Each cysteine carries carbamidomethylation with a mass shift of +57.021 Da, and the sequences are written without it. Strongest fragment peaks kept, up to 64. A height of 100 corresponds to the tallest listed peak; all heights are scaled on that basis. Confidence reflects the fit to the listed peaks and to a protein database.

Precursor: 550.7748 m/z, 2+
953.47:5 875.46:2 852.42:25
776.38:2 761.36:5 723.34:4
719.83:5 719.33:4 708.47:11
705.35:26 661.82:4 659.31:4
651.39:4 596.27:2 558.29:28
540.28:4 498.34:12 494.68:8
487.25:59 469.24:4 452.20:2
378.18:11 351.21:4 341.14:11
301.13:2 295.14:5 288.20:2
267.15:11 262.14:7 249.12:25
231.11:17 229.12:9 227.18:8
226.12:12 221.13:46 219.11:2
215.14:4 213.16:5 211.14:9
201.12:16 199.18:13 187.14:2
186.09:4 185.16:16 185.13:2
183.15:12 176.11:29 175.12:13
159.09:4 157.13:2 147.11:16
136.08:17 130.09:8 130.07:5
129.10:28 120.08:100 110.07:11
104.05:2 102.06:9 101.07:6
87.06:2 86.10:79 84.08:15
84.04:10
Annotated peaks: 147.11 -> y1 | 262.14 -> y2 | 487.25 -> y4 | 558.29 -> y5 | 705.35 -> y6 | 852.42 -> y7 | 953.47 -> y8 | 249.12 -> b2 | 129.10 -> y1-H2O | 130.09 -> y1-NH3 | 469.24 -> y4-H2O | 540.28 -> y5-H2O | 231.11 -> b2-H2O | 378.18 -> b3-H2O | 221.13 -> a2 | 219.11 -> internal FA | 226.12 -> internal PQ | 267.15 -> internal FF-CO | 295.14 -> internal FF | 341.14 -> internal PQD | 84.04 -> imm. Q-NH3 | 84.08 -> imm. K-NH3 | 101.07 -> imm. Q | 120.08 -> imm. F
Top candidate: FTFFAPQDK
Assignment confidence: 99%
Neutral mass: 1099.535 Da
Stretches of unproven order: P6-Q7

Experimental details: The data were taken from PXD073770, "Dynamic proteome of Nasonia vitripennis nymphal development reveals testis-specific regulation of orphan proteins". The biological source of the sample is Nasonia vitripennis. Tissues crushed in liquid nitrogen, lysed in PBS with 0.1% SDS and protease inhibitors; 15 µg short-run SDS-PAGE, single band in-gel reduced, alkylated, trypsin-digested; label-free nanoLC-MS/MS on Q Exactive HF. Protease: trypsin. Acquired on Q Exactive HF.